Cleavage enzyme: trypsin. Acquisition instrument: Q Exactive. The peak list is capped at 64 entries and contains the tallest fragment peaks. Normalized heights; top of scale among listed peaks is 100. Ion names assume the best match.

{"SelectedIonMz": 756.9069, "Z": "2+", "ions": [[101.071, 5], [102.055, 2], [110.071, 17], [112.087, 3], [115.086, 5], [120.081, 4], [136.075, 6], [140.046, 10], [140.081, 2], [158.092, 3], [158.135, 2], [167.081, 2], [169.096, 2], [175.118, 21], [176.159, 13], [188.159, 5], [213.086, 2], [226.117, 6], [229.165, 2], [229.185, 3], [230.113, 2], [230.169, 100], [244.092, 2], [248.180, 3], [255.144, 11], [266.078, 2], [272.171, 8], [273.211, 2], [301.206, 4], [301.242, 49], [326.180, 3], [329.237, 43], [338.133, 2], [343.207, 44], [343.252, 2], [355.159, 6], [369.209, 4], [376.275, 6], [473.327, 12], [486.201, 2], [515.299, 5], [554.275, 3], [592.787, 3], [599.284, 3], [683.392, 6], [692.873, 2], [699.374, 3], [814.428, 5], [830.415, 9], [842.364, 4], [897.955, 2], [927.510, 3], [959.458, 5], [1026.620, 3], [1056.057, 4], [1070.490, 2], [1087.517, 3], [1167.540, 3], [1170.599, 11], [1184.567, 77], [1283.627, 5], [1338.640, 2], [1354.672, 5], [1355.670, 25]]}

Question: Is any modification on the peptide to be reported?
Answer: Yes. Reportable: a TMT 6/10/11-plex tag on the N-terminus.

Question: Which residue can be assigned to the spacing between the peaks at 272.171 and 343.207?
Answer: Subtraction gives 71.036, which matches the residue mass of alanine (A) (71.037).

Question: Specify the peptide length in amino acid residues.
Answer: Number of residues: 11.

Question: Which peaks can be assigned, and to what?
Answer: y1 175.118 | y2 272.171 | y3 343.207 | y6 699.374 | y7 830.415 | y8 959.458 | y9 1087.517 | y10 1184.567 | y10++ 592.787 | b1 329.237 | b4 683.392 | b5 814.428 | b6 927.510 | b8 1170.599 | y1-NH3 158.092 | y2-NH3 255.144 | y3-NH3 326.180 | y9-NH3 1070.490 | y10-NH3 1167.540 | a1 301.242 | int(AP) 169.096 | int(PQ) 226.117 | int(QD) 244.092 | int(PQE) 355.159 | int(PQEM) 486.201 | int(PQEML) 599.284 | imm(Q) 101.071 | imm(E) 102.055 | imm(R-NH3) 112.087 | tag ion 230.169

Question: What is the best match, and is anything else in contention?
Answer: (+229.16)-VPQEMLQDAPR
ID confidence: confident, 99%
Not ruled out: -

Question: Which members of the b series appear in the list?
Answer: b1, b4, b5, b6 and b8.

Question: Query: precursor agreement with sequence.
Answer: The theoretical value, m/z 756.9057, yields a relative error of +1.5 ppm.

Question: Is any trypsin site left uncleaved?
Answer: There are none.